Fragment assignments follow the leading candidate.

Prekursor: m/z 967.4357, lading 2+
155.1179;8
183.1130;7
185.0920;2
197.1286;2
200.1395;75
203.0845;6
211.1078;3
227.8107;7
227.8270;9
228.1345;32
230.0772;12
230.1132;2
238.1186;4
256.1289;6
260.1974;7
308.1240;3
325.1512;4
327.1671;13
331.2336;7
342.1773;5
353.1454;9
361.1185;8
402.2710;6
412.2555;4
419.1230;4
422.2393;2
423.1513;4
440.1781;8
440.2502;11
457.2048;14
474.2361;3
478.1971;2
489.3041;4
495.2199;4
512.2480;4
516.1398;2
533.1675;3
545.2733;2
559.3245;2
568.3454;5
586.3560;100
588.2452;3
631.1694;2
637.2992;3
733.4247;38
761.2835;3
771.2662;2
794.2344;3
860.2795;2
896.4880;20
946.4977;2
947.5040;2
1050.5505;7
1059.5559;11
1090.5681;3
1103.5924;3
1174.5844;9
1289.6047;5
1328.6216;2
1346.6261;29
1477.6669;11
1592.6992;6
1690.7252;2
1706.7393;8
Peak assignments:
m/z 260.1974: y2
m/z 331.2336: y3
m/z 402.2710: y4
m/z 489.3041: y5
m/z 586.3560: y6
m/z 733.4247: y7
m/z 896.4880: y8
m/z 1059.5559: y9
m/z 1174.5844: y10
m/z 1289.6047: y11
m/z 1346.6261: y12
m/z 1477.6669: y13
m/z 1592.6992: y14
m/z 1706.7393: y15
m/z 228.1345: b2
m/z 342.1773: b3
m/z 457.2048: b4
m/z 588.2452: b5
m/z 568.3454: y6-H2O
m/z 1328.6216: y12-H2O
m/z 211.1078: b2-NH3
m/z 325.1512: b3-NH3
m/z 440.1781: b4-NH3
m/z 200.1395: a2
m/z 185.0920: internal-PS
m/z 230.0772: internal-ND
m/z 230.1132: internal-SAA
m/z 238.1186: internal-PSA-H2O
m/z 256.1289: internal-PSA
m/z 327.1671: internal-PSAA
m/z 361.1185: internal-NDM
m/z 419.1230: internal-DMGD
m/z 440.2502: internal-PSAAL
Candidates, best first:
- NINDMGDDYYFPSAALK (99%)
Modifications: none
Formula: C86H124N20O29S
Precursor mass error: +0.2 ppm
Bond coverage: 14 of 16
Order not fixed by the main ion series: N1-I2, L16-K17

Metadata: Proteins were digested with trypsin. Data acquired on Orbitrap Exploris 240.